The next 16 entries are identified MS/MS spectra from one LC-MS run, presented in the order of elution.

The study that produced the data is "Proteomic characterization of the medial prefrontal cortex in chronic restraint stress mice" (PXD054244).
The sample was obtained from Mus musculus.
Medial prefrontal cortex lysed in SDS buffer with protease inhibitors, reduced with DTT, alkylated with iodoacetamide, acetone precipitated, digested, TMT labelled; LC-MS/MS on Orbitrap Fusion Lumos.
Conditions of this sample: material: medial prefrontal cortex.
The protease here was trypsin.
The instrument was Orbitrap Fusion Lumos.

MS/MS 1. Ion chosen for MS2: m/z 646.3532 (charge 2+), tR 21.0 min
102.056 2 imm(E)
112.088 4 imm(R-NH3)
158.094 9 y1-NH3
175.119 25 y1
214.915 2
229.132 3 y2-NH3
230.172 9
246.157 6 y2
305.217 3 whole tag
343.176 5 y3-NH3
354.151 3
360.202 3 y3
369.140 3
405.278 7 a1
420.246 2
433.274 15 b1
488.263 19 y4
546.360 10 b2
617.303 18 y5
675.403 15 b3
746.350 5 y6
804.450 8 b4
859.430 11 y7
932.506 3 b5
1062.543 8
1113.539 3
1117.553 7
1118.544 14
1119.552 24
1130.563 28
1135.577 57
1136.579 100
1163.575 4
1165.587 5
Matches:
* [TMTpro]-QLEEQNAR	secure
PTMs: a TMTpro tag on the N-terminus
Molecular formula: C47[13C]7H91N15[15N]2O19
Theoretical neutral mass: 1290.6853 Da
Bond coverage: 7 of 7

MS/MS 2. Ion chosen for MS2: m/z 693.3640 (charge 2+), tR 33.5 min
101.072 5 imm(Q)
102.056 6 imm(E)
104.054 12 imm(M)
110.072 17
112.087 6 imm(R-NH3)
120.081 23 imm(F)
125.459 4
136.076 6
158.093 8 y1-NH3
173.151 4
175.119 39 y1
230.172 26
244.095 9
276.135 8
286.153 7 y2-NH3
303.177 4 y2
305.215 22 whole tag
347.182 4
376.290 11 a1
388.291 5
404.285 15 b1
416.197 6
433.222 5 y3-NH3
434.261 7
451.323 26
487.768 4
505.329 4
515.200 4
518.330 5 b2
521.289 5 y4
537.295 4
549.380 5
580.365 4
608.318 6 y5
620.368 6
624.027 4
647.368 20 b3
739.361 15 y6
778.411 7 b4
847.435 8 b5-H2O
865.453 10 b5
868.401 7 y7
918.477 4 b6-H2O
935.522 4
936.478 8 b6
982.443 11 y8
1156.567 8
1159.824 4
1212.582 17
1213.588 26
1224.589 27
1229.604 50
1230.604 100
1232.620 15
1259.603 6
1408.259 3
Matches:
* [TMTpro]-VNEMSAFQR	secure
PTMs: a TMTpro tag on the N-terminus
Molecular formula: C53[13C]7H97N15[15N]2O18S
Theoretical neutral mass: 1384.7094 Da
Bond coverage: 8 of 8

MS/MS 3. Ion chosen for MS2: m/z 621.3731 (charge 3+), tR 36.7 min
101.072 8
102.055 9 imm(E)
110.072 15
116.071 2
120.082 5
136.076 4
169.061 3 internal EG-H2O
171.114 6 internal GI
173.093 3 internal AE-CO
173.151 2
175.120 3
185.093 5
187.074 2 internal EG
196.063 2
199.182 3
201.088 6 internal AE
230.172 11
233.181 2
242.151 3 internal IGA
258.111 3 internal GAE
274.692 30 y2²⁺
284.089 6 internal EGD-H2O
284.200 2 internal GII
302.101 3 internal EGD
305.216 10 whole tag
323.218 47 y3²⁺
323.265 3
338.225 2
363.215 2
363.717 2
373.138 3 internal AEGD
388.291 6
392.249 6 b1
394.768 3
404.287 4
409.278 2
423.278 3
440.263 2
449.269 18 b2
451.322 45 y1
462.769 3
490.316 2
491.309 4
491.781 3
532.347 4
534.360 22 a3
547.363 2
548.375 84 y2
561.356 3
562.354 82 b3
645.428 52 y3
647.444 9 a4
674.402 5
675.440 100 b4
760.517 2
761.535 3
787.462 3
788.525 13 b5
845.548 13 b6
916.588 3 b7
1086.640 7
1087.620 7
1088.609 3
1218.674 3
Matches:
* [TMTpro]-SGIIIGAEGDPPK[TMTpro]	secure
PTMs: a TMTpro tag on the N-terminus and a TMTpro tag on K13
Molecular formula: C71[13C]14H142N16[15N]4O25
Theoretical neutral mass: 1861.0806 Da
Bond coverage: 10 of 12

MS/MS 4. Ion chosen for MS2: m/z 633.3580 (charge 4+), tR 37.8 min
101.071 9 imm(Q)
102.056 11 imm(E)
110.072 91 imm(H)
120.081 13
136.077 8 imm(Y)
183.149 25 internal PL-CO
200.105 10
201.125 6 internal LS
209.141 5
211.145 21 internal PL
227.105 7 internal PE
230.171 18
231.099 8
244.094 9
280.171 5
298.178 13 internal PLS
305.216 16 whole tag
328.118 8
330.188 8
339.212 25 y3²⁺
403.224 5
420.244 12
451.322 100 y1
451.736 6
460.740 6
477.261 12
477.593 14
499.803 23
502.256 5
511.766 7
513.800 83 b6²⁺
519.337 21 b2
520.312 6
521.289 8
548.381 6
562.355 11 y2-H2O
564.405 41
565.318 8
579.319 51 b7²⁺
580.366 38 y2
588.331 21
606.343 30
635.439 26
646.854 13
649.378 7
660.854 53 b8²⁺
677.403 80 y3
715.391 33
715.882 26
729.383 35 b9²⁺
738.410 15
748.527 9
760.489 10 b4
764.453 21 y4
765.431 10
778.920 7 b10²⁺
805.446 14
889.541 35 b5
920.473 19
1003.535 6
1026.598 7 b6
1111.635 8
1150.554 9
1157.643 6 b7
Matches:
* [TMTpro]-LTIQEHMYHVPLSPEK[TMTpro]	secure
PTMs: a TMTpro tag on the N-terminus and a TMTpro tag on K16
Molecular formula: C103[13C]14H186N24[15N]4O31S
Theoretical neutral mass: 2529.3911 Da
Bond coverage: 12 of 15

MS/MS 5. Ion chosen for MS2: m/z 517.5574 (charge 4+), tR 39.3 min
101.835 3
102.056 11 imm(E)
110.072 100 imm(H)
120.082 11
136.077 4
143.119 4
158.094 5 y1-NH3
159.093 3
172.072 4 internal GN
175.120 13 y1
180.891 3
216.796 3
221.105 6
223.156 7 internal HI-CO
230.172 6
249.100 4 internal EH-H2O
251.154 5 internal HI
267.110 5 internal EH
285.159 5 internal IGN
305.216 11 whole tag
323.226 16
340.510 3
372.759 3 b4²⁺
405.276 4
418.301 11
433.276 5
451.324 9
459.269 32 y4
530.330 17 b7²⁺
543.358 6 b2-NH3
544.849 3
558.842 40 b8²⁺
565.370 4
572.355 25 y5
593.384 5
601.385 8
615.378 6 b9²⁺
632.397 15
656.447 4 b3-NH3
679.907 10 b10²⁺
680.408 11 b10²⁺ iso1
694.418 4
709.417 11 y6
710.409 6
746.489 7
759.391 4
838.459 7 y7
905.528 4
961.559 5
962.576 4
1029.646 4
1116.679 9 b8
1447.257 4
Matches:
* [TMTpro]-RVLAISDGIEHIGNLR	secure
PTMs: a TMTpro tag on the N-terminus
Molecular formula: C84[13C]7H156N26[15N]2O26
Theoretical neutral mass: 2066.1921 Da
Bond coverage: 8 of 15

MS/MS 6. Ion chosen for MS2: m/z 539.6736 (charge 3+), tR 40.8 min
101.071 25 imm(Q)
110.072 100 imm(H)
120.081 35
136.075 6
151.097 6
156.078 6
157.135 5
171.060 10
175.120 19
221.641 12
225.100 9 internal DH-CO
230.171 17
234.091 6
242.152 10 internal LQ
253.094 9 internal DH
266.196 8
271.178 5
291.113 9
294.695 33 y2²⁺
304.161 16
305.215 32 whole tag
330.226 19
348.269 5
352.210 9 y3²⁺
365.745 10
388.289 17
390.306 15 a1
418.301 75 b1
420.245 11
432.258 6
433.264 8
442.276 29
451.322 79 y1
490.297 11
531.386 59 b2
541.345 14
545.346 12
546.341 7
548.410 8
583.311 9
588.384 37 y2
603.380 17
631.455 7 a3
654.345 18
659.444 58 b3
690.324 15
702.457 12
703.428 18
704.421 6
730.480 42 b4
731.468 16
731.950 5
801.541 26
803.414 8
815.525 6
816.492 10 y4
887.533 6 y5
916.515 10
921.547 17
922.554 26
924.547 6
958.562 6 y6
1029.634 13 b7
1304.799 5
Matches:
* [TMTpro]-ILQAALDHK[TMTpro]	secure
PTMs: a TMTpro tag on the N-terminus and a TMTpro tag on K9
Molecular formula: C61[13C]14H127N15[15N]4O19
Theoretical neutral mass: 1615.9907 Da
Bond coverage: 8 of 8

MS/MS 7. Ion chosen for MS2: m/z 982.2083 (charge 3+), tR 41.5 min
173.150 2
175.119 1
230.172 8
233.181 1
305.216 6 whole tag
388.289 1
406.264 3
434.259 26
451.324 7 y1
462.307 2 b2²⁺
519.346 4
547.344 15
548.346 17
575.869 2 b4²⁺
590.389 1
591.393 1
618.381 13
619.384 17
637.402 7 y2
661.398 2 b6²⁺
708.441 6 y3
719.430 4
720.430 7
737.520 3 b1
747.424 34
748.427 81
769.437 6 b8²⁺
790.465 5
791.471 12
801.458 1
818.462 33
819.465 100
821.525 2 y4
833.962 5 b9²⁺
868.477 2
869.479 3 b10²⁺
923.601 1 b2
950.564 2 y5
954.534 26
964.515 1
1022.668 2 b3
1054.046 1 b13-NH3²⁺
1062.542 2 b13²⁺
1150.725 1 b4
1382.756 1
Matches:
* [TMTpro]-K[TMTpro]WVQGNTDEAQEELAWK[TMTpro]	probable
PTMs: a TMTpro tag on the N-terminus, a TMTpro tag on K1 and a TMTpro tag on K17
Molecular formula: C114[13C]21H209N27[15N]6O39
Theoretical neutral mass: 2943.5912 Da
Bond coverage: 13 of 16

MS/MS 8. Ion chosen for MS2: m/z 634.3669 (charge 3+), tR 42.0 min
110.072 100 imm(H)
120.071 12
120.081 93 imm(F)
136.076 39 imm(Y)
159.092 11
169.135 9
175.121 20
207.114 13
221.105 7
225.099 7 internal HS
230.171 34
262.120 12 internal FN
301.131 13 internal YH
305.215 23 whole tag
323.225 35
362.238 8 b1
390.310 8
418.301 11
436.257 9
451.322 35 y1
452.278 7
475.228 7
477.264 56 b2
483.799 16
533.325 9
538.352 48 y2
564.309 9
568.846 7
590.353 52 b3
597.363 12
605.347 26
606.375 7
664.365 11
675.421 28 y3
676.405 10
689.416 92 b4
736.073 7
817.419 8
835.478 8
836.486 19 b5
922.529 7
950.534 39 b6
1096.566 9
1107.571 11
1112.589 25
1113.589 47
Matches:
* [TMTpro]-GDIVFNIYHSK[TMTpro]	secure
PTMs: a TMTpro tag on the N-terminus and a TMTpro tag on K11
Molecular formula: C76[13C]14H139N17[15N]4O23
Theoretical neutral mass: 1900.0704 Da
Bond coverage: 9 of 10

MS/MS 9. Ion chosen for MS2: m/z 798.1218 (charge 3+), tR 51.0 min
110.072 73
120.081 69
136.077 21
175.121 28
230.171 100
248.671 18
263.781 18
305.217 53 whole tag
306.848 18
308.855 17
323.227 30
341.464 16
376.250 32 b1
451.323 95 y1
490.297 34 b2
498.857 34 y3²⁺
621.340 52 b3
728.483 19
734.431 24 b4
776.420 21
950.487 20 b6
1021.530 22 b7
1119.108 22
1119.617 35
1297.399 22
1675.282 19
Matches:
* [TMTpro]-ANMLSEAMEDLK[TMTpro]K[TMTpro]	secure
PTMs: a TMTpro tag on the N-terminus, a TMTpro tag on K12 and a TMTpro tag on K13
Molecular formula: C85[13C]21H181N19[15N]6O31S2
Theoretical neutral mass: 2391.3323 Da
Bond coverage: 8 of 12

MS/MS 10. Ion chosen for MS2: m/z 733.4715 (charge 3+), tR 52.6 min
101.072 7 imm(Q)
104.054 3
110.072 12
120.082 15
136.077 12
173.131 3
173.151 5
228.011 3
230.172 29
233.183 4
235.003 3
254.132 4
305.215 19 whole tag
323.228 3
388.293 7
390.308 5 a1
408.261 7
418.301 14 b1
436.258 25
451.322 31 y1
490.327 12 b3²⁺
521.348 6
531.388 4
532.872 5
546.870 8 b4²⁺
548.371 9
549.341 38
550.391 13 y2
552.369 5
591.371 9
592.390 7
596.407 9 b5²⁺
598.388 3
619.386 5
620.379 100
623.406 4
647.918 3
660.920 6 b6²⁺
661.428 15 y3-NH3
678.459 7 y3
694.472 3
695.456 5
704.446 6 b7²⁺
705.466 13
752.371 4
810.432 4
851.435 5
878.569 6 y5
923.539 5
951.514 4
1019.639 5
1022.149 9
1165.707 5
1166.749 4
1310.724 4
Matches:
* [TMTpro]-LK[TMTpro]ELVESLQVK[TMTpro]	secure
PTMs: a TMTpro tag on the N-terminus, a TMTpro tag on K2 and a TMTpro tag on K11
Molecular formula: C82[13C]21H179N17[15N]6O27
Theoretical neutral mass: 2197.3867 Da
Bond coverage: 9 of 10

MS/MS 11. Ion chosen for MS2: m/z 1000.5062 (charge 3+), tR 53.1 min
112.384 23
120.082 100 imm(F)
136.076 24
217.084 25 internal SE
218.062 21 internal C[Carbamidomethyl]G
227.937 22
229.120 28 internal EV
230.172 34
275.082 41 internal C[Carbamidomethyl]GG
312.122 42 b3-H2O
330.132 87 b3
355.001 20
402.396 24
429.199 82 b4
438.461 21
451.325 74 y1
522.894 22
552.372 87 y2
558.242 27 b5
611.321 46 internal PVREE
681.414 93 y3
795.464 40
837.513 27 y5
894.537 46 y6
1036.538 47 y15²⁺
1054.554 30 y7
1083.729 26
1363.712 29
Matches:
* [Acetyl]-ASEVEEQIPVREEFFLC[Carbamidomethyl]GGVETK[TMTpro]	probable
PTMs: acetylation on the N-terminus, carbamidomethylation on C17 and a TMTpro tag on K23
Molecular formula: C126[13C]7H208N30[15N]2O44S
Theoretical neutral mass: 2998.4918 Da
Bond coverage: 10 of 22

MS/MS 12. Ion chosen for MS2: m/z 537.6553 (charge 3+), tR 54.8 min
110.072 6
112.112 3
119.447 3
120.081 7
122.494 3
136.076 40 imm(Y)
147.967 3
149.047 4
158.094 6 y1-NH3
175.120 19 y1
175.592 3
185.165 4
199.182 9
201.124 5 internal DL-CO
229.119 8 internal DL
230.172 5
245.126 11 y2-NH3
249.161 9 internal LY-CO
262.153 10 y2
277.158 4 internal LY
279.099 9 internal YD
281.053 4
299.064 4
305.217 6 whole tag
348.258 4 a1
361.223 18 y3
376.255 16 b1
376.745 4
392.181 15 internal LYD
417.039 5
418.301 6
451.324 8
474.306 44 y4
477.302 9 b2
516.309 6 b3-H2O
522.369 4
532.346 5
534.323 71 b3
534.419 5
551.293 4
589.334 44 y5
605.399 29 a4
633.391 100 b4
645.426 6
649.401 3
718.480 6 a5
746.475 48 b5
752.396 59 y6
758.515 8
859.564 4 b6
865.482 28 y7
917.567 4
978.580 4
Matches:
* [TMTpro]-ATGVLLYDLVSR	secure
PTMs: a TMTpro tag on the N-terminus
Molecular formula: C67[13C]7H124N16[15N]2O21
Theoretical neutral mass: 1609.9364 Da
Bond coverage: 11 of 11

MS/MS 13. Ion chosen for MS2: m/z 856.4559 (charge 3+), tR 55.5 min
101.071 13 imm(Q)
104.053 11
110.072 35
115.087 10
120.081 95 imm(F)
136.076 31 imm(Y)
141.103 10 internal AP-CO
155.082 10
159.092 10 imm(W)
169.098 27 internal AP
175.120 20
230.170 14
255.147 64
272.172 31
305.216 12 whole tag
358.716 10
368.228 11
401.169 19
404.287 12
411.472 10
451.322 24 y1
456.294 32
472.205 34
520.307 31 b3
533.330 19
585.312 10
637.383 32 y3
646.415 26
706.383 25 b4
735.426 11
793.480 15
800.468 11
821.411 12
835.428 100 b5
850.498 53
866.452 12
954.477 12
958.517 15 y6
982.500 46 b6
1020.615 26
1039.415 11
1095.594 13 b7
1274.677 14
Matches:
* [TMTpro]-GGTWEFLQAPAFTGYGEK[TMTpro]	probable
PTMs: a TMTpro tag on the N-terminus and a TMTpro tag on K18
Molecular formula: C108[13C]14H177N23[15N]4O33
Theoretical neutral mass: 2566.3353 Da
Bond coverage: 8 of 17

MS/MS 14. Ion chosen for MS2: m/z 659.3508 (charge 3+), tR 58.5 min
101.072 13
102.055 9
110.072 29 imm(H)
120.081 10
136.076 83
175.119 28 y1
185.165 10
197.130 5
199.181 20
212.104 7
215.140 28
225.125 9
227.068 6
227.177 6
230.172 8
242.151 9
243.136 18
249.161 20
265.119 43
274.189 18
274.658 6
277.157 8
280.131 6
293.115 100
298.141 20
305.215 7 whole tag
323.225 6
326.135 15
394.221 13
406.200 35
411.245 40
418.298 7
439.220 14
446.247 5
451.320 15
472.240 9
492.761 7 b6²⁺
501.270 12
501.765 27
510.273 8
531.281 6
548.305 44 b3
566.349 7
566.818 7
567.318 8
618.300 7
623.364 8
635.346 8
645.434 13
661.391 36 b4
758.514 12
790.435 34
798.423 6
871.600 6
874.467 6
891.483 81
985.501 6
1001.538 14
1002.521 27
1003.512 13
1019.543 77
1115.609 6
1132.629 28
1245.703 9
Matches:
* [TMTpro]-DAGLWHGVLTSVM[Oxidation]NR	probable
PTMs: a TMTpro tag on the N-terminus and oxidation on M13
Molecular formula: C80[13C]7H139N23[15N]2O25S
Theoretical neutral mass: 1975.0270 Da
Bond coverage: 4 of 14

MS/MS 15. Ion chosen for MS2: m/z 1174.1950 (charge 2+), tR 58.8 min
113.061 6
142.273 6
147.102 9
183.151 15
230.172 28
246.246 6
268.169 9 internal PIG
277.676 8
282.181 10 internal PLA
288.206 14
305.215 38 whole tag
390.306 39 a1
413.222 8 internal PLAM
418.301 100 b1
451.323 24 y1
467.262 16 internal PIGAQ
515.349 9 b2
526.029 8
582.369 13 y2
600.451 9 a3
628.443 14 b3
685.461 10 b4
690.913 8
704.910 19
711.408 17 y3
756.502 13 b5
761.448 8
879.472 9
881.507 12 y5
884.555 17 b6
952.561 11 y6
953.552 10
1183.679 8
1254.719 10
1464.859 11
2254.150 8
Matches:
* [TMTpro]-LPIGAQPLAMVAGLEMK[TMTpro]	secure
PTMs: a TMTpro tag on the N-terminus and a TMTpro tag on K17
Molecular formula: C94[13C]14H185N21[15N]4O27S2
Theoretical neutral mass: 2346.3664 Da
Bond coverage: 11 of 16

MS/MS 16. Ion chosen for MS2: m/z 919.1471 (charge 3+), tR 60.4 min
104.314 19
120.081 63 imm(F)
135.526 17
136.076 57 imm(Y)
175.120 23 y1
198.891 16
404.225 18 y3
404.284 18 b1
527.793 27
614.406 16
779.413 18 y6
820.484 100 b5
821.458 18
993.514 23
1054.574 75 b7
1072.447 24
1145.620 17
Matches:
* [TMTpro]-VLTSDYAFLMESTTIEFVTQR	probable
PTMs: a TMTpro tag on the N-terminus
Molecular formula: C118[13C]7H196N26[15N]2O39S
Theoretical neutral mass: 2754.4111 Da
Bond coverage: 6 of 20